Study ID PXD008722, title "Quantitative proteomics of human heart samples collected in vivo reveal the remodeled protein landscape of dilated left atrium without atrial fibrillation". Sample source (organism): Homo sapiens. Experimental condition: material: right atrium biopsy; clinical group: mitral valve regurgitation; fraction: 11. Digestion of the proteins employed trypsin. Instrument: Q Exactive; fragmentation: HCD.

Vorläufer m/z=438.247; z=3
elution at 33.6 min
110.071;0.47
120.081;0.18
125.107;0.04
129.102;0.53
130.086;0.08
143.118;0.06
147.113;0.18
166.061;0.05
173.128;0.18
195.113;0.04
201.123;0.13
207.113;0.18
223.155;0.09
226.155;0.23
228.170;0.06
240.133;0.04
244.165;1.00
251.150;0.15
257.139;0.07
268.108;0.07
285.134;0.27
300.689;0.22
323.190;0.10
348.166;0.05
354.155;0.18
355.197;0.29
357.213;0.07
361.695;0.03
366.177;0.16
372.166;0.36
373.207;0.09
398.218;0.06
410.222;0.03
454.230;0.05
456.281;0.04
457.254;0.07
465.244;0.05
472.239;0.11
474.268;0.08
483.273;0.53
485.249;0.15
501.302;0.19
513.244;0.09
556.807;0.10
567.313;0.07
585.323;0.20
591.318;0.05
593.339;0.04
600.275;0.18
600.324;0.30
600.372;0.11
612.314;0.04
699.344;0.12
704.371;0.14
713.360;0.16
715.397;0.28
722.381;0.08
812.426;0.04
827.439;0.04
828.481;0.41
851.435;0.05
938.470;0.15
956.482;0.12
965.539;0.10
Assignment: LSFHLDVKEPK (99%)
Modified residues: none; Calculated mass: 1311.7187 Da; Intensity explained: 80%; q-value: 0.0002; Protein's organism: Homo sapiens; Measured neutral mass: 1311.719 Da
Fragment assignments: immonium H at 110.071, immonium F at 120.081, y1-18 at 129.102, y1-17 at 130.086, y1 at 147.113, a2 at 173.128, b2 at 201.123, internal HL-28 at 223.155, y2-18 at 226.155, internal VK at 228.170, y2 at 244.165, internal HL at 251.150, internal FH-28 at 257.139, internal FH at 285.134, y5^2 at 300.689, internal SFH-18 at 354.155, y3-18 at 355.197, internal VKE at 357.213, internal HLD at 366.177, internal SFH at 372.166, y3 at 373.207, internal FHL at 398.218, internal LDVK at 456.281, a4 at 457.254, internal HLDV at 465.244, internal DVKE at 472.239, y8-18^2 at 474.268, y8^2 at 483.273, b4 at 485.249, y4 at 501.302, internal FHLD at 513.244, y9^2 at 556.807, y10-18^2 at 591.318, y10^2 at 600.324, y5 at 600.372, b6 at 713.360, y6 at 715.397, b7 at 812.426, y7 at 828.481, y8 at 965.539